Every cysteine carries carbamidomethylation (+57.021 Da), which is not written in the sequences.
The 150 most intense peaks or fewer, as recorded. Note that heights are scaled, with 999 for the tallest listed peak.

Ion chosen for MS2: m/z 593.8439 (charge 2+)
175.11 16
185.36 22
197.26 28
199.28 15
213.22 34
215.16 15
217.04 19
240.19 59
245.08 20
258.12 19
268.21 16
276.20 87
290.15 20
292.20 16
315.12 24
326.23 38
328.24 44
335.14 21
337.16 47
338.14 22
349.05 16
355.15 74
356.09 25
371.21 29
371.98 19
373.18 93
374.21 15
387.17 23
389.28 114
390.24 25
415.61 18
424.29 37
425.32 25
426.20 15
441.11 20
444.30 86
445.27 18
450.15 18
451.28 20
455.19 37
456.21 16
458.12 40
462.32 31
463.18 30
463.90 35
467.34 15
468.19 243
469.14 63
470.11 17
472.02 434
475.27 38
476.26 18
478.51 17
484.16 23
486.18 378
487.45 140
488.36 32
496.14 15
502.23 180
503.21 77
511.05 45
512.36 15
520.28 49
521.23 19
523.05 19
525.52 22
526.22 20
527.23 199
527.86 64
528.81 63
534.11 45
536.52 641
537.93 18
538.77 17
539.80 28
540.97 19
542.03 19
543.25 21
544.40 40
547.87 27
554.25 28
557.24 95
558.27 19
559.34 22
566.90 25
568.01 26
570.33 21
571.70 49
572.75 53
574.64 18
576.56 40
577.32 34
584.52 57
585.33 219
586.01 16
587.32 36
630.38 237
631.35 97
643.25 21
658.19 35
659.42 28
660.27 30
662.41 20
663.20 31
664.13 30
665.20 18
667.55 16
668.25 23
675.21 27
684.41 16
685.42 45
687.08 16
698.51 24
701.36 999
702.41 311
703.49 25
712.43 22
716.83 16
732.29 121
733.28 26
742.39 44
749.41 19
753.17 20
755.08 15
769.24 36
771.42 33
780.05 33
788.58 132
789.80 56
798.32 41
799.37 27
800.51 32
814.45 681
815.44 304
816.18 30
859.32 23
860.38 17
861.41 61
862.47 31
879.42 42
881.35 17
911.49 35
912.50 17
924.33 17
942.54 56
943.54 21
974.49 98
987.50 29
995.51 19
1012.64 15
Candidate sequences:
1. DEKLAQLITR 50%
2. DEKLAQIITR 50%
Measured neutral mass: 1185.673 Da
Ion assignments under the best match: 276.20: y2+ | 389.28: y3+ | 502.23: y4+ | 630.38: y5+ | 701.36: y6+ | 814.45: y7+ | 942.54: y8+ | 472.02: y8++ | 536.52: y9++ | 245.08: b2+ | 373.18: b3+ | 486.18: b4+ | 557.24: b5+ | 798.32: b7+ | 911.49: b8+ | 371.21: y3-H2O+ | 527.23: y9-H2O++ | 355.15: b3-H2O+ | 468.19: b4-H2O+ | 668.25: b6-NH3+ | 374.21: b3+ isotope | 390.24: y3+ isotope | 503.21: y4+ isotope | 558.27: b5+ isotope | 631.35: y5+ isotope | 702.41: y6+ isotope | 799.37: b7+ isotope | 815.44: y7+ isotope | 912.50: b8+ isotope | 943.54: y8+ isotope

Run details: Sample origin: Mus musculus. Recorded for this sample: treatment: pulsed SILAC heavy lysine diet. Digestion of the proteins employed trypsin. Precursor fragmentation: CID. Expect fragment mass errors of up to 0.5 m/z.